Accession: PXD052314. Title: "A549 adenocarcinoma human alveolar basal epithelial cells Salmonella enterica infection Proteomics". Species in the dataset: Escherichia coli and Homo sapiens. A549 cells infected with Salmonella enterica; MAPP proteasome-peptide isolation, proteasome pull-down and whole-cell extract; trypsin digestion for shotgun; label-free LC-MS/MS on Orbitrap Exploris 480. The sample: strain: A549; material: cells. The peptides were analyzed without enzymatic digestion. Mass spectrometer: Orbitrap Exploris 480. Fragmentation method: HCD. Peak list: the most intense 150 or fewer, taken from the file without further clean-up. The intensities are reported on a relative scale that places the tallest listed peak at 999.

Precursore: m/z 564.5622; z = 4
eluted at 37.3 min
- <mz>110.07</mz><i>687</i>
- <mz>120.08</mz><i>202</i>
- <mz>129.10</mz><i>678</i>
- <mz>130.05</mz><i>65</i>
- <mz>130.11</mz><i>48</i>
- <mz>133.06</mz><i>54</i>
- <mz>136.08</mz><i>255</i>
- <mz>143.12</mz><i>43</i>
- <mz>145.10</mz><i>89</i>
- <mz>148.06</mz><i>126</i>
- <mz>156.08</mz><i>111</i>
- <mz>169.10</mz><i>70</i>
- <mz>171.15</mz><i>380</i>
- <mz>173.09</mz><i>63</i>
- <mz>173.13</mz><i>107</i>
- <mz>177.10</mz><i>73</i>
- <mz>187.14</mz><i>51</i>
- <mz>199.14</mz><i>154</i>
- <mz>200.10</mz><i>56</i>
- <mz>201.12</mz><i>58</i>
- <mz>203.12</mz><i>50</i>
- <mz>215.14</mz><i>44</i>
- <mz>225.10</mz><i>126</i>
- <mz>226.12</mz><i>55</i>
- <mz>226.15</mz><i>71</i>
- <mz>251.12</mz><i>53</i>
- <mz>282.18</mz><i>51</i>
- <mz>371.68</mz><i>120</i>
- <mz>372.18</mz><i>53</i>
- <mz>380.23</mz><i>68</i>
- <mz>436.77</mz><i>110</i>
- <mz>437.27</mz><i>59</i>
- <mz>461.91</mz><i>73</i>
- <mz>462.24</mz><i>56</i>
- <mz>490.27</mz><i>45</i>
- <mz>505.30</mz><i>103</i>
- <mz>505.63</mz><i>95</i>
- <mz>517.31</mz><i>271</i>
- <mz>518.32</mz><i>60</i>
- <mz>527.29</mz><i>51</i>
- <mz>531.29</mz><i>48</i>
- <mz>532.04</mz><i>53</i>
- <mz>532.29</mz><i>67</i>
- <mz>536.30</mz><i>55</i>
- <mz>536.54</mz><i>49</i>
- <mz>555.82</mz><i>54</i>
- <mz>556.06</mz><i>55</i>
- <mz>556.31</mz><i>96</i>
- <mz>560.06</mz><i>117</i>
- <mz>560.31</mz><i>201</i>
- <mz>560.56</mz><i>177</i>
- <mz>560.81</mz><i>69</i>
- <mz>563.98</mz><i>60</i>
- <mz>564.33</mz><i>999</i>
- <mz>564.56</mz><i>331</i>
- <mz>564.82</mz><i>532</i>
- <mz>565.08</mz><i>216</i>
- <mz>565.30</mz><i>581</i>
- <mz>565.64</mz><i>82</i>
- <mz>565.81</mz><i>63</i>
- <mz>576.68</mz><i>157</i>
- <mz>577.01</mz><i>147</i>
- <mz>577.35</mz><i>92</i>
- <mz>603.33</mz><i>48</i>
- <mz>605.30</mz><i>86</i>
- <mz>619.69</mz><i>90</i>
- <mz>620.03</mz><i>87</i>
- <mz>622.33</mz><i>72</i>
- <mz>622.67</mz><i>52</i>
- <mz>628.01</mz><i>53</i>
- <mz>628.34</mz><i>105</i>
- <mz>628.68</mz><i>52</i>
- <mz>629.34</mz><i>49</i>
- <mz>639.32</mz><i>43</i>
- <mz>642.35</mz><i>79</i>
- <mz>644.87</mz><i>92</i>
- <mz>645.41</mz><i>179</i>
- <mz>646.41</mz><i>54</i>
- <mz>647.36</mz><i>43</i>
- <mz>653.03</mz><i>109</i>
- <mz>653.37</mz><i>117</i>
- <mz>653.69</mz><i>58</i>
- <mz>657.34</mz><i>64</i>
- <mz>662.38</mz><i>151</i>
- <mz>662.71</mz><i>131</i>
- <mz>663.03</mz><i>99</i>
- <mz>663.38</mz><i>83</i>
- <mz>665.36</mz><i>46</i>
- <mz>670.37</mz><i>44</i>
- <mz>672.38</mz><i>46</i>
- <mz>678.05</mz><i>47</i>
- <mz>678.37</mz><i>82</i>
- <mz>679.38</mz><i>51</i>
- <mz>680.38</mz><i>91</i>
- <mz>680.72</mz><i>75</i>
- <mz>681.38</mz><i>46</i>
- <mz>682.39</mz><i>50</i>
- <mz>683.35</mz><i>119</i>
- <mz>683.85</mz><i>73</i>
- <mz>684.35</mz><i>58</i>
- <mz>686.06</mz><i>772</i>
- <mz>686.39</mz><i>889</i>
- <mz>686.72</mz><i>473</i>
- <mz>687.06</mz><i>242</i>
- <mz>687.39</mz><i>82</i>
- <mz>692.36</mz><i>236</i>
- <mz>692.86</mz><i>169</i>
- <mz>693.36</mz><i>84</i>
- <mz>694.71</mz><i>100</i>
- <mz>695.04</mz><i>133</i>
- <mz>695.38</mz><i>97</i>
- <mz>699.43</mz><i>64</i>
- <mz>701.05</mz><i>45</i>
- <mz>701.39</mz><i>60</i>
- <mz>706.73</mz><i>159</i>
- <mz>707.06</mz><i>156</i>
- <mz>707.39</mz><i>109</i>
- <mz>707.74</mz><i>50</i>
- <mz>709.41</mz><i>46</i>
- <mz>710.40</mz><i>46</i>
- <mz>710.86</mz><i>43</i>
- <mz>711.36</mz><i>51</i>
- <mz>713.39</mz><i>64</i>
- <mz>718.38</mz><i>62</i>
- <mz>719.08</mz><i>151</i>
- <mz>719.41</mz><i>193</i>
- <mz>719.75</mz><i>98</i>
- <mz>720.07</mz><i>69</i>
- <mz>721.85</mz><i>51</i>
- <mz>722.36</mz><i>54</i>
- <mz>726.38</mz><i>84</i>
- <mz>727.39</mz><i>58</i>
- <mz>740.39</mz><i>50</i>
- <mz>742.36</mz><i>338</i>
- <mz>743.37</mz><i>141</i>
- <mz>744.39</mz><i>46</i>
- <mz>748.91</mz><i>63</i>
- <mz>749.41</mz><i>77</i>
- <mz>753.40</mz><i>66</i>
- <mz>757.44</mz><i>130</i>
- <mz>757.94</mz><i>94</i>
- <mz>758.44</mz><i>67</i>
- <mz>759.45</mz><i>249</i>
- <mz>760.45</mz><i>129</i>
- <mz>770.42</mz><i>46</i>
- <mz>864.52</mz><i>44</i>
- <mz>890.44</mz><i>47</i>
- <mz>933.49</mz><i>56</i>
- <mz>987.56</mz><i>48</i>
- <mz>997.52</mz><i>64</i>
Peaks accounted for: 110.07 [H immonium]; 742.36 [b6]; 517.31 [y4]; 759.45 [y6]; 692.36 [b12++]; 120.08 [F immonium]; 560.31 [prec-NH3++++]; 645.41 [y5]; 560.56 [prec-NH3++++ iso1]; 692.86 [b12++ iso1]; 706.73 [y18+++]; 707.06 [y18+++ iso1]; 743.37 [b6 iso1]; 757.44 [y13++]; 760.45 [y6 iso1]; 225.10 [b2]; 371.68 [b6++]; 683.35 [b12-H2O++]; 560.06 [prec-H2O++++]; 436.77 [y7++]; 707.39 [y18+++ iso2]; 505.30 [y13+++]; 505.63 [y13+++ iso1]; 757.94 [y13++ iso1]; 644.87 [y11++]; 693.36 [b12++ iso2]; 642.35 [PKTSLD internal]; 683.85 [b12-H2O++ iso1]; 461.91 [b12+++]; 560.81 [prec-NH3++++ iso2]; 380.23 [y6++]; 758.44 [y13++ iso2]; 437.27 [y7++ iso1]; 684.35 [b12-H2O++ iso2]; 462.24 [b12+++ iso1]; 646.41 [y5 iso1]; 372.18 [b6++ iso1]; 740.39 [b13-NH3++]; 987.56 [y8]
Peptide candidates:
1) HSFVRDPKTSLDINKTRQI | 0.99
PTMs: none
Monoisotopic mass: 2254.2182 Da
Share of listed intensity explained: 29%
Bonds covered: 9 of 18
Protein: Kinase suppressor of Ras 1 (KSR1, Q8IVT5)
Location: 695-713
Protein's organism: Homo sapiens
Residues whose order the peaks leave open: F3-D6, P7-K8, T9-L11, T16-I19